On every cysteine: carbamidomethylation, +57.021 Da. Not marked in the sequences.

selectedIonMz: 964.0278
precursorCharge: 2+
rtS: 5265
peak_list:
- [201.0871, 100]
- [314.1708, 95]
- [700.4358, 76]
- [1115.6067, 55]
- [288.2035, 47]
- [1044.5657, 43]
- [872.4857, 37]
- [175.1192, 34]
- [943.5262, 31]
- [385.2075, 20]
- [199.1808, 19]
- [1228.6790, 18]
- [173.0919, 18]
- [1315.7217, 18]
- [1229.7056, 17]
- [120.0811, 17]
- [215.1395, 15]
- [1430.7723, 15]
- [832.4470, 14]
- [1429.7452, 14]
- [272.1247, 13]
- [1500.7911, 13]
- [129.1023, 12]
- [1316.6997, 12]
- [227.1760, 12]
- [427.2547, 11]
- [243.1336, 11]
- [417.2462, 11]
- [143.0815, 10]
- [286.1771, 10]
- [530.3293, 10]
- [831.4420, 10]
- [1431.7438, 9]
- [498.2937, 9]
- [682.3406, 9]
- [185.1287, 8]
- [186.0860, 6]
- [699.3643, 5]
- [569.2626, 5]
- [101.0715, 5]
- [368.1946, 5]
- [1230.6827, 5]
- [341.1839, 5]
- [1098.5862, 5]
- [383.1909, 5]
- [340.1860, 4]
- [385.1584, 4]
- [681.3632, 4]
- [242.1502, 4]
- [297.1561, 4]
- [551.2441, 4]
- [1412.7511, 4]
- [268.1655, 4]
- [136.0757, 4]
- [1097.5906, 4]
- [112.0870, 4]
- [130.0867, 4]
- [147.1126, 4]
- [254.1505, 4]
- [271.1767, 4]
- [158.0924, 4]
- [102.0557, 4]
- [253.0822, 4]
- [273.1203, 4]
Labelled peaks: 102.0557: imm(E); 112.0870: imm(R-NH3); 158.0924: y1-NH3; 173.0919: a2; 175.1192: y1; 185.1287: internal IA; 186.0860: internal AN; 199.1808: internal LI-CO; 201.0871: b2; 215.1395: internal EL-CO; 227.1760: internal LI; 243.1336: internal EL; 271.1767: y2-NH3; 273.1203: internal ANS; 286.1771: a3; 288.2035: y2; 314.1708: b3; 417.2462: y3; 427.2547: b4; 498.2937: b5; 530.3293: y4; 681.3632: b7-H2O; 682.3406: b7-NH3; 699.3643: b7; 700.4358: y6; 872.4857: y8; 943.5262: y9; 1044.5657: y10; 1097.5906: y11-H2O; 1098.5862: y11-NH3; 1115.6067: y11; 1228.6790: y12; 1315.7217: y13; 1412.7511: y14-NH3; 1500.7911: y15
Top candidate: AELIANSLATAGDGLIELR
Chance of being right: 0.99
Formula: C83H143N23O29 | Monoisotopic mass: 1926.0422 Da | Share of listed intensity explained: 76% | Bond coverage: 15 of 18 | Neutral mass: 1926.041 Da | Order not shown by the fragments: A1-E2, G12-D13, G14-L15

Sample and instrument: Sample organism: Homo sapiens. Experimental condition: material: primary macrophages; treatment: uninfected; time: 6 h; extract: phosphopeptide enrichment (iron affinity); method: Q Exactive positive DDA top10 HCD, 110 min gradient. Frag. method: HCD.